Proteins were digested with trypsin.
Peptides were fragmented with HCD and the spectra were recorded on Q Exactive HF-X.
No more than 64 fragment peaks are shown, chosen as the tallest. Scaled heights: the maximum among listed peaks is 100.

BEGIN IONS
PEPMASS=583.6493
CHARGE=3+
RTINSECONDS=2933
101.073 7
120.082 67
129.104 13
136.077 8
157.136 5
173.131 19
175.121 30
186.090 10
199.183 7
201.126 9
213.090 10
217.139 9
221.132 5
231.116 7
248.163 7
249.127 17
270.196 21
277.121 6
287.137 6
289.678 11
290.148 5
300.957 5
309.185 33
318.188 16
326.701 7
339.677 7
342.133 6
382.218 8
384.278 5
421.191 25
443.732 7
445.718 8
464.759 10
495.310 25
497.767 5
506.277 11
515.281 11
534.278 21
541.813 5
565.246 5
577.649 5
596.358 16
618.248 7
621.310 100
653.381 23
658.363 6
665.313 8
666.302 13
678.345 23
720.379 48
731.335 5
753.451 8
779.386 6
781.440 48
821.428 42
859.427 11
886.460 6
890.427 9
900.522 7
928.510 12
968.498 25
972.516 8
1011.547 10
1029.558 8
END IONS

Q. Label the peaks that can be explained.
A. 175.121 is y1 +R; 290.148 is y2 +D; 421.191 is y3 +M; 534.278 is y4 +L; 621.310 is y5 +S; 720.379 is y6 +V; 821.428 is y7 +T; 968.498 is y8 +F; 270.196 is b2 +RL; 495.310 is b4 +PQ; 596.358 is b5 +T; 653.381 is b6 +G; 781.440 is b7 +Q; 928.510 is b8 +F; 464.759 is b8++; 1029.558 is b9 +T; 515.281 is b9++; 289.678 is b5-H2O++; 318.188 is b6-H2O++; 382.218 is b7-H2O++; 1011.547 is b9-H2O; 506.277 is b9-H2O++; 753.451 is a7; 577.649 is precursor-H2O+++; 173.131 is int. TV-CO; 186.090 is int. GQ; 201.126 is int. TV; 221.132 is int. FT-CO; 231.116 is int. FT-H2O; 249.127 is int. FT; 287.137 is int. QTG; 101.073 is imm. Q; 120.082 is imm. F

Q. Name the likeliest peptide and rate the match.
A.
1. RLPQTGQFTVSLMDR, probability 0.99

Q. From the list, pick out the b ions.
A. b2, b4, b5, b6, b7, b8 and b9.

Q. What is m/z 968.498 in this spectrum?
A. For m/z 968.498, the assignment is y8: the last 8 residues (FTVSLMDR), charge 1+.